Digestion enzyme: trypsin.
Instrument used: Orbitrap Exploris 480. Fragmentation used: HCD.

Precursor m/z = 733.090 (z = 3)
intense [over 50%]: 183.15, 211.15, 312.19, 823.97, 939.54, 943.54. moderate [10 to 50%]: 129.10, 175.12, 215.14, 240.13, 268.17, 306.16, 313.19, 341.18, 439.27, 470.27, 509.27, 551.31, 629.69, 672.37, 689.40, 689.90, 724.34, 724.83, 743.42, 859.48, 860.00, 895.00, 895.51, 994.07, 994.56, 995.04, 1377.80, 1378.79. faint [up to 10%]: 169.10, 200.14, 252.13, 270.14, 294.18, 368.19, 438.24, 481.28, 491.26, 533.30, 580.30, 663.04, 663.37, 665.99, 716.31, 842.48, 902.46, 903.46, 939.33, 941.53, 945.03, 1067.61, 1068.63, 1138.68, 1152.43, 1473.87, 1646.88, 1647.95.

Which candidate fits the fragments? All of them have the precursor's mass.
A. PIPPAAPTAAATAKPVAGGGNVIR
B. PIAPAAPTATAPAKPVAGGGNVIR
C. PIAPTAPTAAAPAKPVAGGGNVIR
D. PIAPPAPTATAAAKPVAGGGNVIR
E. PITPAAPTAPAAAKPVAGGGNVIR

Candidate E: PITPAAPTAPAAAKPVAGGGNVIR.

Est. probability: 99%
Peak annotations:
int. PA: 169.10
y1: 175.12
a2: 183.15
int. AK: 200.14
b2: 211.15
int. IT: 215.14
int. PAA: 240.13
int. TPA-H2O: 252.13
int. PVA: 268.17
int. TPA: 270.14
b3-H2O: 294.18
b3: 312.19
int. PAAPT: 438.24
int. PAAAK: 439.27
y10++: 470.27
b6-H2O: 533.30
b6: 551.31
y22+++: 663.04
y7: 672.37
y15++: 689.40
y15++ isotope: 689.90
y8: 743.42
y18++: 823.97
y9: 842.48
y19++: 859.48
y20++: 895.00
y10: 939.54
y21++: 943.54
y22++: 994.07
y11: 1067.61
y11 isotope: 1068.63
y12: 1138.68
y15: 1377.80